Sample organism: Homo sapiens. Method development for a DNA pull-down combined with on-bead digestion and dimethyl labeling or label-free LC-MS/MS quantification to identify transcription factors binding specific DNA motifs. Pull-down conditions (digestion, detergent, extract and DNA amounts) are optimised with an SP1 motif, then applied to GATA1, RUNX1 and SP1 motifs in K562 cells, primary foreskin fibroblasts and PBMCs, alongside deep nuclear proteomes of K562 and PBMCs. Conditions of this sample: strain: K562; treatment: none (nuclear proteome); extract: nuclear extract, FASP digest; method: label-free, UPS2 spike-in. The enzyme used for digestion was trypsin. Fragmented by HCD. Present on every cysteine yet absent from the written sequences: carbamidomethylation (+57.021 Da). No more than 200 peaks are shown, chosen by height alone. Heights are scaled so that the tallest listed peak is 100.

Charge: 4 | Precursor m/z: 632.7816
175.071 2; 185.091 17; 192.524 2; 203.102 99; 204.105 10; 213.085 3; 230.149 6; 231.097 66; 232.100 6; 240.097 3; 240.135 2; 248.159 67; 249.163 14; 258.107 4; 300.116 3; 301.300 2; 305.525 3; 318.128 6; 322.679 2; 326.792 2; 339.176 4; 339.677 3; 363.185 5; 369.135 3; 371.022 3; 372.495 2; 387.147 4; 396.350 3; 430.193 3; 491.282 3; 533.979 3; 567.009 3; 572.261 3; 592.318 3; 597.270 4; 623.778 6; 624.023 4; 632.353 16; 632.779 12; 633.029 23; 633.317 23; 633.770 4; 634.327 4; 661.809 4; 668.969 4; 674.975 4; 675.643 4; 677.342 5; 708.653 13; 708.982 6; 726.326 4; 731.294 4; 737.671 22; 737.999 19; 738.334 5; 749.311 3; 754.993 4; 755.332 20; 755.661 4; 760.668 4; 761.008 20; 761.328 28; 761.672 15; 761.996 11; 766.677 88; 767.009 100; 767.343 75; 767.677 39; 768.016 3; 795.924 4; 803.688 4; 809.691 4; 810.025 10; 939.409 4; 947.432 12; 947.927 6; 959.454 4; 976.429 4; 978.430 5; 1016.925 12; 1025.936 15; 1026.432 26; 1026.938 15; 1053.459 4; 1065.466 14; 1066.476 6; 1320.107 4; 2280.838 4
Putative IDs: {"TESSTEGKEQEEKSGEDGEKDTK": 0.99}
Modified residues: none
Molecular formula: C99H162N28O49
Monoisotopic mass: 2527.1045 Da
Precursor error: -2.9 ppm
Matched intensity: 70%
Bonds covered: 14 of 22
Species: Homo sapiens
Order not fixed by the main ion series: G7-Q10, E12-K13, G15-D17, G18-E19, T22-K23
Explained peaks:
767.009,y21(3+) 13C
203.102,a2
766.677,y21(3+)
767.343,y21(3+) 13C2
248.159,y2
231.097,b2
767.677,y21(3+) 13C3
633.029,precursor(4+) 13C
737.671,y20(3+)
737.999,y20(3+) 13C
249.163,y2 13C
1065.466,y10
708.653,y19(3+)
632.779,precursor(4+)
947.432,y17(2+)
204.105,a2 13C
810.025,y22(3+) 13C
230.149,y2-H2O
947.927,y17(2+) 13C
232.100,b2 13C
318.128,b3
708.982,y19(3+) 13C
1066.476,y10 13C
677.342,y6
978.430,y9
363.185,y3
738.334,y20(3+) 13C2
674.975,y18(3+)
387.147,b4-H2O
661.809,y12(2+)
726.326,y13(2+)
809.691,y22(3+)
258.107,EQ internal
339.176,y6(2+)
430.193,DGEK internal
300.116,b3-H2O
491.282,y4
213.085,b2-H2O
339.677,y6(2+) 13C
240.097,EQ-H2O internal
175.071,SS internal